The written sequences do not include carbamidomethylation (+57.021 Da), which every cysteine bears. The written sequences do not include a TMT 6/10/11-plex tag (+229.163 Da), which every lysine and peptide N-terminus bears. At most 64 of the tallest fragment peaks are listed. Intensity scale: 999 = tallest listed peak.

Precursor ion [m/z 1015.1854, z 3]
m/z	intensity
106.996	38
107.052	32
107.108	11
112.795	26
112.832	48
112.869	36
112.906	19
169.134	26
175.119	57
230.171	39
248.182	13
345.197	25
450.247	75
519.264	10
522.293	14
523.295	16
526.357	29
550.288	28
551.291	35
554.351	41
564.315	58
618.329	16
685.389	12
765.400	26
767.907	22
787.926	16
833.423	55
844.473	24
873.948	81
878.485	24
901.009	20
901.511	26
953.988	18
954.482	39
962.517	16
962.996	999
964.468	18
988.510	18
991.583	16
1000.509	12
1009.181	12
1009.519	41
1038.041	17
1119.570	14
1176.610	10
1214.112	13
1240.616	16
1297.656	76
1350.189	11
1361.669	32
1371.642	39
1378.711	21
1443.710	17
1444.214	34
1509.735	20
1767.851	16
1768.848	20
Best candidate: DSSVFILGNTDRPDASAVYLQDFQR
Probability: 99%
PTMs: only the fixed ones | Calculated mass: 3042.5250 Da | Mass error: +3.1 ppm | Matched intensity: 27% | Backbone bonds with an ion: 13 of 24 | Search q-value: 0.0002 | From protein: 1-phosphatidylinositol 4,5-bisphosphate phosphodiesterase gamma-2 (Plcg2, P24135) | Protein's organism: Rattus norvegicus | Observed mass: 3042.534 Da | Residues whose order the peaks leave open: L7-D11, P13-D14, A15-A17, L20-D22, F23-Q24
Labelled peaks:
- 175.119: y(1)
- 230.171: whole tag
- 345.197: b(1)
- 450.247: y(3)
- 519.264: b(3)
- 618.329: b(4)
- 765.400: b(5)
- 767.907: b(12)^2
- 833.423: y(14)^2
- 873.948: b(14)^2
- 878.485: b(6)
- 988.510: b(17)^2
- 1009.181: parent-H2O^3
- 1009.519: parent-NH3^3
- 1038.041: b(18)^2
- 1119.570: b(19)^2
- 1297.656: y(11)
- 1350.189: y(24)^2
- 1361.669: b(11)-NH3
- 1378.711: b(11)
- 1509.735: y(13)

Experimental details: Source species: Rattus norvegicus. Sample details: material: adenohypophysis; multiplexed conditions: negative control and GnRH (gonadorelin) treated. The sample was digested using trypsin. Spectra were recorded on Q Exactive HF using HCD fragmentation.